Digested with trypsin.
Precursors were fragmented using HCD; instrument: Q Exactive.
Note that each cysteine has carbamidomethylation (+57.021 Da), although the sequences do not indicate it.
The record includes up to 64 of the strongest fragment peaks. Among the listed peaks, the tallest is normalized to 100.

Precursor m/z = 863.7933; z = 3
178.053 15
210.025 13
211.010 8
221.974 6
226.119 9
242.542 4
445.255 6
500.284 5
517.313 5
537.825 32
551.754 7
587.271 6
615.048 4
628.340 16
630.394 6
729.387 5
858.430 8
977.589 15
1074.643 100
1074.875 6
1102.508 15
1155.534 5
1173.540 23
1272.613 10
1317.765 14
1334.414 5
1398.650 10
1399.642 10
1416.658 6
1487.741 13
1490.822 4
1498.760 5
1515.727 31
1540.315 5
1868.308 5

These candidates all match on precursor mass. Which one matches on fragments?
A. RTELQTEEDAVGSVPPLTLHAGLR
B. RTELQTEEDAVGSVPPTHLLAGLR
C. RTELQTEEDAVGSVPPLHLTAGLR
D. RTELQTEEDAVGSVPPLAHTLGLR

RTELQTEEDAVGSVPPLHLTAGLR, option C.

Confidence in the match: 99%
Fragment annotation: y10 at 1074.643 | y10++ at 537.825 | b14 at 1515.727 | b10 at 1173.540 | b5 at 628.340 | y9 at 977.589 | b9 at 1102.508 | y13 at 1317.765 | a14 at 1487.741 | b13-NH3 at 1399.642 | b13-H2O at 1398.650 | b11 at 1272.613 | b7 at 858.430 | b9++ at 551.754 | b10++ at 587.271 | y6 at 630.394 | internal PPLH at 445.255 | b13 at 1416.658 | b10-H2O at 1155.534 | b6 at 729.387 | y5 at 517.313 | b4 at 500.284